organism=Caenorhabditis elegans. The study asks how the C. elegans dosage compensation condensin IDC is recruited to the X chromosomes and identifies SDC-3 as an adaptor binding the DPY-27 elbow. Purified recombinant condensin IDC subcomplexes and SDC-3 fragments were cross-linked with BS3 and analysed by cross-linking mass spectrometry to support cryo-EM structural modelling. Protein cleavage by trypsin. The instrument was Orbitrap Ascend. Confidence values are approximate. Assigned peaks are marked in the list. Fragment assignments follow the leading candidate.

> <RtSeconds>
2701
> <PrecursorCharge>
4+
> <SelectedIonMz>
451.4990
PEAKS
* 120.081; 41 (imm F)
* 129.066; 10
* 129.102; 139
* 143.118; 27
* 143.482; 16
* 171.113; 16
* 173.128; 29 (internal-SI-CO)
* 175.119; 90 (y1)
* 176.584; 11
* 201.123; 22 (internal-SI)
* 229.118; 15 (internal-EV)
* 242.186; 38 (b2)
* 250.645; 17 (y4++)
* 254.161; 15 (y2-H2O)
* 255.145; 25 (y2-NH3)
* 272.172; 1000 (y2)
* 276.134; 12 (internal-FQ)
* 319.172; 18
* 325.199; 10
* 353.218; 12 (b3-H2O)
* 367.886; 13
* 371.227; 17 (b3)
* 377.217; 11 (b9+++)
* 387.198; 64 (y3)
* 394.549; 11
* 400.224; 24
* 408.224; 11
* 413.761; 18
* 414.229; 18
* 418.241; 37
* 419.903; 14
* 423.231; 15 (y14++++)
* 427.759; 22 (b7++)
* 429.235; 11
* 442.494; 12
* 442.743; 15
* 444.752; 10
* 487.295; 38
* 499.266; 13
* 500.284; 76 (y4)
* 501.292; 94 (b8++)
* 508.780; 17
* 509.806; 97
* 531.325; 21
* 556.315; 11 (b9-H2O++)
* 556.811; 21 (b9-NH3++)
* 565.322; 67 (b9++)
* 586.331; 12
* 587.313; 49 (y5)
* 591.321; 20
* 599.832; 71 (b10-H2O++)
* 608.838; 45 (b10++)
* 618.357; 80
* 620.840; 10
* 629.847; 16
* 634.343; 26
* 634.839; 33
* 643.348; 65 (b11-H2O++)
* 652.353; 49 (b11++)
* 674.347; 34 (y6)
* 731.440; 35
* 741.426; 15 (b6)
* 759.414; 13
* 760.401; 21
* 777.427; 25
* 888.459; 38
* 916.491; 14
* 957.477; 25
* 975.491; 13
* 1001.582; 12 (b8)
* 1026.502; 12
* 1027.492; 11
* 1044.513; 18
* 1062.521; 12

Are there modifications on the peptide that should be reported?
Negative.

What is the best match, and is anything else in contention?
{"LKEVDRIFQSSIDPR": "high, 99%"}